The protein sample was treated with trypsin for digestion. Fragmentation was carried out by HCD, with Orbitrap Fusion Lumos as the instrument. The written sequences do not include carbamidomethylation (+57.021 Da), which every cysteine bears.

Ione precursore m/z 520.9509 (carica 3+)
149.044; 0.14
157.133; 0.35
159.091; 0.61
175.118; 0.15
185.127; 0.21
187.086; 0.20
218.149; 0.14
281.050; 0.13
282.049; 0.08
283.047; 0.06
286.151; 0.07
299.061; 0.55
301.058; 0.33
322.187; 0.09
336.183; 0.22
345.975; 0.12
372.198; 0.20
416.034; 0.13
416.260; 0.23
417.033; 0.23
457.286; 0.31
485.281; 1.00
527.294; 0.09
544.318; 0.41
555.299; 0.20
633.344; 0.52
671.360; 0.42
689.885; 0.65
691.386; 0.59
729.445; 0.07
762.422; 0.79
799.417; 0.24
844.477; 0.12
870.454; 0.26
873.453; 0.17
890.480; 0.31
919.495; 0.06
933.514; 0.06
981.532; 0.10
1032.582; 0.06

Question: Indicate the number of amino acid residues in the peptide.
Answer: 12 residues.

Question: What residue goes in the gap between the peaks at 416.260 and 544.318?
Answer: Gap of 128.058 observed, consistent with residue mass 128.059 for glutamine (Q).

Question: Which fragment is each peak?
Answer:
  175.118 y1 +R
  416.260 y3 +IQ
  544.318 y4 +Q
  691.386 y5 +F
  762.422 y6 +A
  890.480 y7 +Q
  372.198 b3 +RSQ
  485.281 b4 +L
  671.360 b5 +W
  336.183 b5^2+
  799.417 b6 +Q
  870.454 b7 +A
  286.151 y2-NH3
  527.294 y4-NH3
  873.453 y7-NH3
  457.286 a4
  159.091 Imm-W

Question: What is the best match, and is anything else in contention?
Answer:
1. RSQLWQAFQIQR 99%